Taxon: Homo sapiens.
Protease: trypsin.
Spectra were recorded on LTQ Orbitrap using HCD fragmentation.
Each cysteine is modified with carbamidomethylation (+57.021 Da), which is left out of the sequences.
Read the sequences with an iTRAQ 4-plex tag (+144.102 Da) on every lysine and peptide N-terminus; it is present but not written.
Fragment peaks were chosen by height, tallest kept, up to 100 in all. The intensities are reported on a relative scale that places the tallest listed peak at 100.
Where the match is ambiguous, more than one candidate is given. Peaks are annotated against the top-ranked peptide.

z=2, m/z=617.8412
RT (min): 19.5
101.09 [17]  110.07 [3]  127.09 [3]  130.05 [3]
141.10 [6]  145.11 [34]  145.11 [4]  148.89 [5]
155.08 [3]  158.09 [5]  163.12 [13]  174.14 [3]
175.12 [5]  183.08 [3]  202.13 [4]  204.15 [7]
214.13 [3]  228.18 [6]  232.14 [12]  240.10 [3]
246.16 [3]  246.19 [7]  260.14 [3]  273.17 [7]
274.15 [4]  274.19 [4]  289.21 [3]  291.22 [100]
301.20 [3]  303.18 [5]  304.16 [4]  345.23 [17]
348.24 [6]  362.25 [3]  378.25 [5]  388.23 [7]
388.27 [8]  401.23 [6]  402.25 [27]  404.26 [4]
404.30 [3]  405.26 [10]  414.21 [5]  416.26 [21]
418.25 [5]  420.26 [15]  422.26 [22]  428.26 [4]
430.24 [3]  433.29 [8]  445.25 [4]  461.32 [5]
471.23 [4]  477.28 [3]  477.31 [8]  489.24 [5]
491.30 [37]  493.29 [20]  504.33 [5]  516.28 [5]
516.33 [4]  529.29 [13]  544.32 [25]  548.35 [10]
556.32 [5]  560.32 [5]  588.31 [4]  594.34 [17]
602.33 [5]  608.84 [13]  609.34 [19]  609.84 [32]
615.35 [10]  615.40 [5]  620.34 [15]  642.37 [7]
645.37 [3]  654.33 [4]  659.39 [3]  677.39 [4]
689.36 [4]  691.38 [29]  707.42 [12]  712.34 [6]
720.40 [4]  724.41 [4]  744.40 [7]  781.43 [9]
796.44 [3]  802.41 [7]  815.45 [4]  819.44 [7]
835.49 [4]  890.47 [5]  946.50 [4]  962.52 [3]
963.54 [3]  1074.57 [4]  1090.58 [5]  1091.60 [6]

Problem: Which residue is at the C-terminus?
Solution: Lysine [K].

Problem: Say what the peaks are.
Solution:
145.11 tag ion
204.15 a1
232.14 b1
274.19 y1-NH3
291.22 y1
345.23 b2
388.27 a3
402.25 y2-H2O
416.26 b3
420.26 y2
491.30 y3
516.33 a4
544.32 b4
602.33 y4-H2O
608.84 precursor-H2O^2
609.34 precursor-NH3^2
620.34 y4
691.38 y5
744.40 b6
802.41 y6-NH3
815.45 b7
819.44 y6
890.47 y7

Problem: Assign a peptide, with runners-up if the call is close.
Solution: SLAQAEAEK
Confidence: 0.90

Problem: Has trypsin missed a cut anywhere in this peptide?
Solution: Count: 0.

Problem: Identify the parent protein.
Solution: Plectin (PLEC, Q15149), residues 1793 to 1801.

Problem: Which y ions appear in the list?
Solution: y1, y2, y3, y4, y5, y6 and y7.

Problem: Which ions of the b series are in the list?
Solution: b1, b2, b3, b4, b6 and b7.